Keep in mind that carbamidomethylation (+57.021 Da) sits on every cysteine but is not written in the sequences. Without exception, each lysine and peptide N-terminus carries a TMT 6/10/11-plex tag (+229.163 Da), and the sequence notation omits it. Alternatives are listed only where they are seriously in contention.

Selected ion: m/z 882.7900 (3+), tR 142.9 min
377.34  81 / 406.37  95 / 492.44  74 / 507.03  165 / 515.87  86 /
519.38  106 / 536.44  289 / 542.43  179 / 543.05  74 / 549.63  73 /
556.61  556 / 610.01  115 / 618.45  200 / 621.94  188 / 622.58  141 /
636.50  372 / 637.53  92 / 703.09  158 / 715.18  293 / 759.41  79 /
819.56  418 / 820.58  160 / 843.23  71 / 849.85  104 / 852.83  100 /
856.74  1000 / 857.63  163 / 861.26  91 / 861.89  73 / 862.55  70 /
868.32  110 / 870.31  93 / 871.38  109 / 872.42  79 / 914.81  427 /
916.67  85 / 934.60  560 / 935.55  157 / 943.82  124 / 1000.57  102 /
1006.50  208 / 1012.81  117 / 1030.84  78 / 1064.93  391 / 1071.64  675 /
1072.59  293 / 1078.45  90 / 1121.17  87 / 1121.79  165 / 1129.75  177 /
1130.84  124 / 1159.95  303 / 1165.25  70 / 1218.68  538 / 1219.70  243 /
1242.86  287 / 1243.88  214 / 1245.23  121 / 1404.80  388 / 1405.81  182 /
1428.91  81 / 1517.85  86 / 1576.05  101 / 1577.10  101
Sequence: VYGSPPISVLWFHDGNEISSGR
Assignment confidence: near certain
Other possibilities: none
Explained intensity: 67%
Cleavages seen: 14 of 21
From protein: Titin (Ttn, A2ASS6)
Position in protein: 8593-8614
Organism: Mus musculus
Fragment assignments:
y10	1071.64
y9	934.60
y11	1218.68
b14(2+)	914.81
y8	819.56
b17(2+)	1064.93
y12	1404.80
b4	636.50
y21(2+)	1159.95
b11(2+)	715.18
y10 isotope	1072.59
y10(2+)	536.44
b10	1242.86
y11 isotope	1219.70
b10 isotope	1243.88
y18(2+)	1006.50
b4-18	618.45
y12 isotope	1405.81
b9	1129.75
y8 isotope	820.58
y12(2+)	703.09
y9 isotope	935.55
b9 isotope	1130.84
y11(2+)	610.01
y5	519.38
b12 isotope	1577.10
b12	1576.05
y15(2+)	852.83
y4	406.37
b4 isotope	637.53
y20(2+)	1078.45
b18(2+)	1121.17
y13	1517.85
b11	1428.91
y13(2+)	759.41
b8	1030.84
b2	492.44
b3	549.63

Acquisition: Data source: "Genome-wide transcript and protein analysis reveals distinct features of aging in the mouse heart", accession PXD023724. The sample was prepared from Mus musculus. Experimental condition: strain: Diversity Outbred; material: heart; mixed in run: 10 mice of ages 6, 12 and 18 months, both sexes. The proteins were cleaved with trypsin. The measurements used Orbitrap Fusion as the mass spectrometer and CID for fragmentation. Fragment masses are of low resolution, good to about 0.5 m/z.